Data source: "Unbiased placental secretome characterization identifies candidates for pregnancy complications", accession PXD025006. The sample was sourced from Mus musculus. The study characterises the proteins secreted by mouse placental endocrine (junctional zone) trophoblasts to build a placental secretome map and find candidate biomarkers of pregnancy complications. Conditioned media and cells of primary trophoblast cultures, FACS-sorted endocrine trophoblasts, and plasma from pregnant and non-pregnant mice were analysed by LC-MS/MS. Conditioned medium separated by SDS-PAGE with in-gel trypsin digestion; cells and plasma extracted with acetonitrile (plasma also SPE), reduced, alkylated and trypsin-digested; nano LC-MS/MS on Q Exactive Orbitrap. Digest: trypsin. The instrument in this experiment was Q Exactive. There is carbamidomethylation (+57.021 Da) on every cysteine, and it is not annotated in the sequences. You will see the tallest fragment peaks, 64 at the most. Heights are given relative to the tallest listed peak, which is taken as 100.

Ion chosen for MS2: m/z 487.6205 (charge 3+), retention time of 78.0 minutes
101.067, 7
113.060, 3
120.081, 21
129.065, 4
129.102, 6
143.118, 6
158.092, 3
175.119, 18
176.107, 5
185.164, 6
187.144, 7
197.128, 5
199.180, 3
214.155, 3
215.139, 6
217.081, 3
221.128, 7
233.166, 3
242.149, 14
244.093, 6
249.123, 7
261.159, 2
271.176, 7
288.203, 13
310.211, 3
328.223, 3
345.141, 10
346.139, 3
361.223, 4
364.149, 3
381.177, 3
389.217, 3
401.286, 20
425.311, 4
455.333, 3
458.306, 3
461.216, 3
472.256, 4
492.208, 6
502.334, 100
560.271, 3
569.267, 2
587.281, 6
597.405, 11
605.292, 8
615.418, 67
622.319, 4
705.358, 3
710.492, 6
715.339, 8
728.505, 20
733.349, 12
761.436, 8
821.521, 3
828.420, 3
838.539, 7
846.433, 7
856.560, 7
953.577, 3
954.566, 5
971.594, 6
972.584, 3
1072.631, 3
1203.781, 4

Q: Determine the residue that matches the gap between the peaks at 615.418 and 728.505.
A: A gap of 113.087 fits leucine or isoleucine (L/I), residue mass 113.084.

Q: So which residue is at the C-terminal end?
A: Arginine (R)

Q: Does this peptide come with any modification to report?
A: None to report.

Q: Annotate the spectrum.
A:
  175.12 y1
  288.20 y2
  401.29 y3
  502.33 y4
  615.42 y5
  728.51 y6
  856.56 y7
  971.59 y8
  1072.63 y9
  129.07 b2
  242.15 b3
  389.22 b4
  605.29 b6
  733.35 b7
  846.43 b8
  158.09 y1-17
  271.18 y2-17
  597.41 y5-18
  710.49 y6-18
  953.58 y8-18
  954.57 y8-17
  472.26 b5-18
  587.28 b6-18
  715.34 b7-18
  828.42 b8-18
  214.16 a3
  361.22 a4
  705.36 a7
  187.14 LT-28 internal
  197.13 LT-18 internal
  215.14 LT internal
  217.08 TD internal
  221.13 FT-28 internal
  233.17 IF-28 internal
  244.09 DQ internal
  249.12 FT internal
  261.16 IF internal
  310.21 LLT-18 internal
  328.22 LLT internal
  345.14 TDQ internal
  346.14 FTD-18 internal
  364.15 FTD internal
  492.21 FTDQ internal
  120.08 imm(F)

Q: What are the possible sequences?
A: AGIFTDQLLTLLR
Estimated probability: 0.99

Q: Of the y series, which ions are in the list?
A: y1, y2, y3, y4, y5, y6, y7, y8 and y9.

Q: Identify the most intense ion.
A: m/z 502.334 corresponds to y4, i.e. the last 4 residues (TLLR), charge 1+.

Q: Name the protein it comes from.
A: Apolipoprotein C-II (Apoc2, Q05020), residues 83 to 95.

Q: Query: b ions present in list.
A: b2, b3, b4, b6, b7 and b8.